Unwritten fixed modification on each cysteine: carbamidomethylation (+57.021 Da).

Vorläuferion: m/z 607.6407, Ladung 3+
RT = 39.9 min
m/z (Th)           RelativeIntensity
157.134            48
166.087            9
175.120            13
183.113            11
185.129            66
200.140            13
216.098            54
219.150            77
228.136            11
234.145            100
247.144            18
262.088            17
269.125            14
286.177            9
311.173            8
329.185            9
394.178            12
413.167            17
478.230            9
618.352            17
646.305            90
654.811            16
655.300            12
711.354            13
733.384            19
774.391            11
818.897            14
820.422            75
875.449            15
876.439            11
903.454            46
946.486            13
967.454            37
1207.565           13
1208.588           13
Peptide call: LATNLTCTATKPEADSK (confident)
Elemental formula: C75H129N21O29S
Error: +0.9 ppm
Bond coverage: 10 of 16
From protein: PDZ domain-containing protein (THAPSDRAFT_21595, B8BWS4)
Order not shown by the fragments: L1-A2, T10-K11, P12-D15, S16-K17
Fragment matches:
  157.134 a2
  166.087 y3-H2O++
  185.129 b2
  200.140 int(NL-CO)
  216.098 int(TN)
  228.136 int(NL)
  234.145 y2
  262.088 int(TC)
  286.177 b3
  311.173 int(TNL-H2O)
  329.185 int(TNL)
  413.167 int(PEAD)
  646.305 y6
  654.811 y12++
  711.354 y13++
  774.391 b7
  818.897 y15++
  875.449 y8
  946.486 y9
  1207.565 y11

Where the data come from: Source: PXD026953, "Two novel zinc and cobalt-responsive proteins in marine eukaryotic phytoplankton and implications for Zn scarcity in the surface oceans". The protein sample was treated with trypsin for digestion. Mass spectrometer used: Q Exactive.